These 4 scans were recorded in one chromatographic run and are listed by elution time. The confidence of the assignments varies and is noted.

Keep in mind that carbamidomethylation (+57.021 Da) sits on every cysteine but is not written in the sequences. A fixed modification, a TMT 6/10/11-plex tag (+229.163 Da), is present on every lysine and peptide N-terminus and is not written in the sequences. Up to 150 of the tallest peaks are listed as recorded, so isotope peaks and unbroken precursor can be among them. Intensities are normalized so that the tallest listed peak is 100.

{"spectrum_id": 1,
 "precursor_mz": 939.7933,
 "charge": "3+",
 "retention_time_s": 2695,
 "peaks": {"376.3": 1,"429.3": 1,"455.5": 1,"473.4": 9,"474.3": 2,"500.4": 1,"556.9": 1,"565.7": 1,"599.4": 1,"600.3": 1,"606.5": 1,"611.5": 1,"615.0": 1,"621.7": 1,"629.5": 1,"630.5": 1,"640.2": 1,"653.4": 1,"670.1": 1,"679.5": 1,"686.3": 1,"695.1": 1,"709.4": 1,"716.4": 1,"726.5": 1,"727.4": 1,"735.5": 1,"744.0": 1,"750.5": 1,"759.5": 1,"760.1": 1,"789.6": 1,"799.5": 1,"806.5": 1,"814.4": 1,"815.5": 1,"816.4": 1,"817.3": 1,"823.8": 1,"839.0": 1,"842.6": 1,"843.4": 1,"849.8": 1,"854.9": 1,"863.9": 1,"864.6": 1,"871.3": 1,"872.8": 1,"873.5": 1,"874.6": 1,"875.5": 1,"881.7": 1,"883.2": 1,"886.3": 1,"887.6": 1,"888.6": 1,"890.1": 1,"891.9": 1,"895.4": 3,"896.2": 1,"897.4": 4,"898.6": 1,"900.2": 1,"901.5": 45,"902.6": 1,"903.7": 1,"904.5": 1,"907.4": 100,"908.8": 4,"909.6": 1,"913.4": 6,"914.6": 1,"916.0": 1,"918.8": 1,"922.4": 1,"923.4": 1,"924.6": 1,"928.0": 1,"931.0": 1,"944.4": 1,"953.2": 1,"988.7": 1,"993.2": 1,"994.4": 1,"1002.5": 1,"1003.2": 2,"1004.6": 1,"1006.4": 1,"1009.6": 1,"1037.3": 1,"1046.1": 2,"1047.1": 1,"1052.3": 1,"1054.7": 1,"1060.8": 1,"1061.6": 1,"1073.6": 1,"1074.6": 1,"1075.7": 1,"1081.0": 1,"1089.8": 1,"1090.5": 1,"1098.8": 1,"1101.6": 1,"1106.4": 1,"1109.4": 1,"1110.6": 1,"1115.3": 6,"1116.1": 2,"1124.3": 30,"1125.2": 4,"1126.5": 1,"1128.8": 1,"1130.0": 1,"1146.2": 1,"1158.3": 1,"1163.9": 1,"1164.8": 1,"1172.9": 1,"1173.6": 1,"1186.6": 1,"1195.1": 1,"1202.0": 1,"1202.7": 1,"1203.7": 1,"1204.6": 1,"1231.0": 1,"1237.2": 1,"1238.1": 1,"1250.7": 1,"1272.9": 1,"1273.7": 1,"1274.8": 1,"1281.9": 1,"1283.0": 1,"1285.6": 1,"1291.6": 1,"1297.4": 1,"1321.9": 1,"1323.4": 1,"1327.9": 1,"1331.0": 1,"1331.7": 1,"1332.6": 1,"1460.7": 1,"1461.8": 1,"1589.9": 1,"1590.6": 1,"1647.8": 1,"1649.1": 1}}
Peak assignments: 473.4: y2, 474.3: y2 iso1, 907.4: prec-H3PO4+++, 1046.1: b15++, 1124.3: b17-H3PO4++
What it could be:
  AQAVSEEEEEEEGKSSS[Phospho]PK: 35%
  AQAVS[Phospho]EEEEEEEGKSSSPK: 10%
  AQAVSEEEEEEEGKSS[Phospho]SPK: 5%

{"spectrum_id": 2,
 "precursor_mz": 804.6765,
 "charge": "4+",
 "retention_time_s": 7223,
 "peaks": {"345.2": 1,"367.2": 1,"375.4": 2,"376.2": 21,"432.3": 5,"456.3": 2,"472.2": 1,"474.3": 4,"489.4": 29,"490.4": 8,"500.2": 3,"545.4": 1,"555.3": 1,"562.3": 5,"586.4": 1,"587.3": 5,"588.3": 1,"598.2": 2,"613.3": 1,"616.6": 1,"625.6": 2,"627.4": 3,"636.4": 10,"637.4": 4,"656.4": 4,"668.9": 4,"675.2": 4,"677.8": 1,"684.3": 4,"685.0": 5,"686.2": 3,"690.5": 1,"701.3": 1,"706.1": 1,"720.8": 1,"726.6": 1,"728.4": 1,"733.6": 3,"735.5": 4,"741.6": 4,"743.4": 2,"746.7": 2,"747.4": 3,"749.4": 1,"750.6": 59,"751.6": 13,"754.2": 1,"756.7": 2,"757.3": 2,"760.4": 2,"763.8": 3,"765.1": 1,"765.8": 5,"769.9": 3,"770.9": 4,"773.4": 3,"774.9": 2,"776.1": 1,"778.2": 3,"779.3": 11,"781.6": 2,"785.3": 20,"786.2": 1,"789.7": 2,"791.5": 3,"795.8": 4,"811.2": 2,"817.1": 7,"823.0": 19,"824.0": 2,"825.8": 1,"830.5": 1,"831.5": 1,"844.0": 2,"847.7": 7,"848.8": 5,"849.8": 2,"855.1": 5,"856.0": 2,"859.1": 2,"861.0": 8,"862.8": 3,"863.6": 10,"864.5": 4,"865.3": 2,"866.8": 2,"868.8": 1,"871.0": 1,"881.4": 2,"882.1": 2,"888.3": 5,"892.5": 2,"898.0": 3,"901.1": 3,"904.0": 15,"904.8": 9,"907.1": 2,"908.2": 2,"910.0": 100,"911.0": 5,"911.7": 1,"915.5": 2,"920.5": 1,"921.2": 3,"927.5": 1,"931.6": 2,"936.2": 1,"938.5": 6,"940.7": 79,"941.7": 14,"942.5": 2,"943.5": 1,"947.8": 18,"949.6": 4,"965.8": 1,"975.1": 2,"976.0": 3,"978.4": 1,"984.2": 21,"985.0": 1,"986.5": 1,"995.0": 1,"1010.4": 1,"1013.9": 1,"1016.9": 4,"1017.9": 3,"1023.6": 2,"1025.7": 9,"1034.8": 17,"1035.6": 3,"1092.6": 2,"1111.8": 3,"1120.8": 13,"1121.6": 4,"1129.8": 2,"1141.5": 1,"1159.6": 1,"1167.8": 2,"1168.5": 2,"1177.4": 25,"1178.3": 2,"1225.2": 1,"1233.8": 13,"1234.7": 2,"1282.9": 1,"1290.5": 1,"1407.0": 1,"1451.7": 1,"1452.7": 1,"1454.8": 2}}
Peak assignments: 376.2: y1, 432.3: y5++, 489.4: y2, 490.4: y2 iso1, 636.4: y3, 637.4: y3 iso1, 668.9: y10++, 750.6: y4, 751.6: y4 iso1, 779.3: b13++, 863.6: y5, 864.5: y5 iso1, 940.7: b16++, 984.2: b17++, 1025.7: b18-H2O++, 1034.8: b18++, 1120.8: b20++, 1177.4: b21++, 1233.8: b22++
What it could be:
  IEPELDGSAQVTSHDASTN[Deamidated]GLINFIK: 85%
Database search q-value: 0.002
Source protein: Glucose-6-phosphate isomerase (GPI, P06744)
Order not fixed by the main ion series: I1-S13, H14-A16, N19-G20

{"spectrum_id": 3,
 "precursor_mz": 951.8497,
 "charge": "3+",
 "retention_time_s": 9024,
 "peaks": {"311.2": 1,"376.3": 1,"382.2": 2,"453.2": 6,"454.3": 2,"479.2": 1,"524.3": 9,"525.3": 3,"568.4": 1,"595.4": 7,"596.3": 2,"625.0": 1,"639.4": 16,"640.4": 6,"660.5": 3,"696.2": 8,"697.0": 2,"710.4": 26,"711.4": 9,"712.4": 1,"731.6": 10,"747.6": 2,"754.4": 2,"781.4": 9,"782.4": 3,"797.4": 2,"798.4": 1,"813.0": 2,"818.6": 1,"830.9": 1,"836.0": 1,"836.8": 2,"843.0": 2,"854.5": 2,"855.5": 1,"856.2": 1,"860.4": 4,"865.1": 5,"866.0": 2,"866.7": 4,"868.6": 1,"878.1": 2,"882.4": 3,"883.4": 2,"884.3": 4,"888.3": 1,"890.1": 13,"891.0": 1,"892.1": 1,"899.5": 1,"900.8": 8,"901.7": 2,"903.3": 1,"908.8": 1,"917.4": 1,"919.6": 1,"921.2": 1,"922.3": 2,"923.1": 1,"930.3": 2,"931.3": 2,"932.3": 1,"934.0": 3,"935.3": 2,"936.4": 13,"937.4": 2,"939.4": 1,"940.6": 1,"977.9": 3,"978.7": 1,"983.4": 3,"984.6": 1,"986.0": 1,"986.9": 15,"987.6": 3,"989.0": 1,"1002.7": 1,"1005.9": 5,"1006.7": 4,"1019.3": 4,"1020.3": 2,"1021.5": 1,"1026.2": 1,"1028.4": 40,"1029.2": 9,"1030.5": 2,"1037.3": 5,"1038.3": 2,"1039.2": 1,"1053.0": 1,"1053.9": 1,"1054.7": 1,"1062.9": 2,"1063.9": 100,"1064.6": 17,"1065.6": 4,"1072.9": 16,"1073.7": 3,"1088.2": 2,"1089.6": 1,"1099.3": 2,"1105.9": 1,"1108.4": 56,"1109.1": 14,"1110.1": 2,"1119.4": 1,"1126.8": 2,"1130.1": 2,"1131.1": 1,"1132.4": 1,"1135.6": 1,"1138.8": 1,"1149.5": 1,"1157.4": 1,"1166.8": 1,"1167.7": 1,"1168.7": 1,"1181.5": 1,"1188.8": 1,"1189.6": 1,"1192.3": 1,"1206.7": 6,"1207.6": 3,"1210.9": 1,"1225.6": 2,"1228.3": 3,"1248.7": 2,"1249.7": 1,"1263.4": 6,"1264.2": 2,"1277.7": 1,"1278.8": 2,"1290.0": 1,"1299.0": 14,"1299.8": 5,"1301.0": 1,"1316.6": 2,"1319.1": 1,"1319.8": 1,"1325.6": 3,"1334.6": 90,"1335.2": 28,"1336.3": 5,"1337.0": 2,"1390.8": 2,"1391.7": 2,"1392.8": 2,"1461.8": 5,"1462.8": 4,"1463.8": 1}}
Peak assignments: 453.2: y6-H2O, 454.3: y6-H2O iso1, 524.3: y7-H2O, 525.3: y7-H2O iso1, 639.4: y8, 640.4: y8 iso1, 696.2: b12++, 710.4: y9, 711.4: y9 iso1, 731.6: b13++, 781.4: y10, 782.4: y10 iso1, 865.1: b16++, 882.4: y11, 883.4: y11 iso1, 900.8: b17++, 936.4: b18++, 983.4: y12, 984.6: y12 iso1, 986.9: b19++, 1028.4: b20-H2O++, 1037.3: b20++, 1063.9: b21-H2O++, 1072.9: b21++, 1108.4: b22++, 1263.4: b26++, 1299.0: b27++, 1334.6: b28++, 1390.8: b12, 1391.7: b12 iso1, 1392.8: y17, 1461.8: b13, 1462.8: b13 iso1
What it could be:
  AFLADPSAFVAAAPVAAATTAAPAAAAAPA: 90%
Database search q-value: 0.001
Source protein: Large ribosomal subunit protein uL10 (RPLP0, P05388)
Cleavage: one end was not made by the enzyme
Order not fixed by the main ion series: A1-A12, P14-A16, P23-A26, P29-A30

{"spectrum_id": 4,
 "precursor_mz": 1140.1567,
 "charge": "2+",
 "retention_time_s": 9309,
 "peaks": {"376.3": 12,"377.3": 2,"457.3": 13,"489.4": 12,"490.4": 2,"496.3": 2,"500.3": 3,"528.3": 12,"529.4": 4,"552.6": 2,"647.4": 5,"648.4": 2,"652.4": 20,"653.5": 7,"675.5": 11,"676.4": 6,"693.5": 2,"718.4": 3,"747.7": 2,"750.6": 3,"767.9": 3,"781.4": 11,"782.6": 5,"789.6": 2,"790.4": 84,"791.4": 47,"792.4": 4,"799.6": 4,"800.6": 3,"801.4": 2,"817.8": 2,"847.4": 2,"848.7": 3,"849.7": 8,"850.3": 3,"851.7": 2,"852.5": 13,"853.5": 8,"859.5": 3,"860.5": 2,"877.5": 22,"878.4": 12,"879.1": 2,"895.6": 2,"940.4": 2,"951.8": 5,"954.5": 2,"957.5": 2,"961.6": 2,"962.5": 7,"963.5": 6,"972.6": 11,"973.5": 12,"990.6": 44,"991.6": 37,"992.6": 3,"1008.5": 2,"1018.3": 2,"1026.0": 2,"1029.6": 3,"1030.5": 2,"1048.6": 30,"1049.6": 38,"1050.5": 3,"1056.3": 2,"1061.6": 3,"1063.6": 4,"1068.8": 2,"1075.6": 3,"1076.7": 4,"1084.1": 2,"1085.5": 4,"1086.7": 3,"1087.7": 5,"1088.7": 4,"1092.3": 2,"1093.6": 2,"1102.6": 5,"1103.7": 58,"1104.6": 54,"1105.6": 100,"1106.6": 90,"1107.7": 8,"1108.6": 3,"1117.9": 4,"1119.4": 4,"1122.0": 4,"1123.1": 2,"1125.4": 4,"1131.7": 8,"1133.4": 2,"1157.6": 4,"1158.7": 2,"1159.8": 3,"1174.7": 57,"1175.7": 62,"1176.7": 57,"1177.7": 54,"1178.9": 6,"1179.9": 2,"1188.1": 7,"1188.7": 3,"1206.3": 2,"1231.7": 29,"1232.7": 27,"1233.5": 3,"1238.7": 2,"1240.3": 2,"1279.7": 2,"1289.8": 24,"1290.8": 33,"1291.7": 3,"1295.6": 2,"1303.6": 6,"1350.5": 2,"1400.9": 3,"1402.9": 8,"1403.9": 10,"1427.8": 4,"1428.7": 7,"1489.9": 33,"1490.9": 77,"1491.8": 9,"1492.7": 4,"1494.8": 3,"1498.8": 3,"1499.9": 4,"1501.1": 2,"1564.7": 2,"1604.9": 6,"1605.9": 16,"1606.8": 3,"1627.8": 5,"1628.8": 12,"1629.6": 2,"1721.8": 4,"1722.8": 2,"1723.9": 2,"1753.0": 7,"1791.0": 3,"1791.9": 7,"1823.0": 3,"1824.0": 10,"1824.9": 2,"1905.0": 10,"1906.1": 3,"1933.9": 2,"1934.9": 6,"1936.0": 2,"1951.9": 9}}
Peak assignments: 376.3: y1, 377.3: y1 iso1, 457.3: b2, 489.4: y2, 490.4: y2 iso1, 500.3: a3, 528.3: b3, 529.4: b3 iso1, 647.4: a4, 652.4: y3, 653.5: y3 iso1, 675.5: b4, 676.4: b4 iso1, 781.4: y4, 782.6: y4 iso1, 790.4: b5, 791.4: b5 iso1, 852.5: y5, 853.5: y5 iso1, 859.5: b6-H2O, 877.5: b6, 878.4: b6 iso1, 962.5: a7, 972.6: b7-H2O, 973.5: b7-NH3, 990.6: b7, 1048.6: y7, 1085.5: b8-H2O, 1087.7: y8-H2O, 1103.7: b8, 1105.6: y8, 1157.6: b9-NH3, 1174.7: b9, 1176.7: y9, 1231.7: b10, 1232.7: b10 iso1, 1289.8: y10, 1402.9: y11, 1427.8: b12, 1489.9: y12, 1498.8: b13, 1604.9: y13, 1791.0: b15, 1823.0: y15
What it could be:
  VQAFDSLLAGPVAEYLK: 99%
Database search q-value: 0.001
Source protein: Adenylyl cyclase-associated protein 1 (CAP1, Q01518)
Cleavage: one end was not made by the enzyme
Order not fixed by the main ion series: V1-Q2, P11-V12

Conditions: The sample was taken from Homo sapiens. Conditions of this sample: fraction: 2. The peptides come from proteins digested with trypsin. Mass spectrometer Orbitrap Fusion Lumos, fragmentation CID. Fragment m/z values are accurate only to about 0.5.